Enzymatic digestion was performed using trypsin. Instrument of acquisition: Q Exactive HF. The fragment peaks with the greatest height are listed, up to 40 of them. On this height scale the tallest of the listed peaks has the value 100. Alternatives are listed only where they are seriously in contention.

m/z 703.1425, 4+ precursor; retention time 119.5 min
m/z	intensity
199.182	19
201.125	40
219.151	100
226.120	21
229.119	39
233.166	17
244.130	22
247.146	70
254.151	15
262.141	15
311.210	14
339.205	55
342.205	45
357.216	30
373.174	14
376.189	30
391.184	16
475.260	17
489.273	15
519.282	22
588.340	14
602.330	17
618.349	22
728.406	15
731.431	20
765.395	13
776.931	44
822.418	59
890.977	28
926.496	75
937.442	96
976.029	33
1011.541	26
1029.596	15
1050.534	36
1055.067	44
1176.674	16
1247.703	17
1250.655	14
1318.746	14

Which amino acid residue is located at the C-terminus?
Lysine (K)

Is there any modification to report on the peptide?
No, nothing to report.

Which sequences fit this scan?
VFLDLLSAVANNPHAAFGLQLVKEDK
Confidence in the match: very strong, 99%

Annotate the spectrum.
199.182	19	unassigned
201.125	40	internal LS
219.151	100	a(2)
226.120	21	unassigned
229.119	39	internal LD
233.166	17	unassigned
244.130	22	y(2)-H2O
247.146	70	b(2)
254.151	15	unassigned
262.141	15	y(2)
311.210	14	unassigned
339.205	55	unassigned
342.205	45	internal LDL
357.216	30	y(6)-H2O²⁺
373.174	14	y(3)-H2O
376.189	30	internal FLD
391.184	16	y(3)
475.260	17	b(4)
489.273	15	internal FLDL
519.282	22	y(4)
588.340	14	b(5)
602.330	17	unassigned
618.349	22	y(5)
728.406	15	y(13)²⁺
731.431	20	y(6)
765.395	13	unassigned
776.931	44	y(14)²⁺
822.418	59	unassigned
890.977	28	b(17)²⁺
926.496	75	y(17)²⁺
937.442	96	unassigned
976.029	33	b(19)²⁺
1011.541	26	y(19)²⁺
1029.596	15	b(10)
1050.534	36	unassigned
1055.067	44	y(20)²⁺
1176.674	16	y(10)
1247.703	17	y(11)
1250.655	14	unassigned
1318.746	14	y(12)

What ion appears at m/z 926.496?
m/z 926.496, ion y(17)²⁺, the last 17 residues (ANNPHAAFGLQLVKEDK), charge 2+.

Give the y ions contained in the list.
y2, y3, y4, y5, y6, y10, y11, y12, y13, y14, y17, y19 and y20.

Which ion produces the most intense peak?
m/z 219.151 is due to a(2), that is, the first 2 residues (VF), charge 1+, minus CO.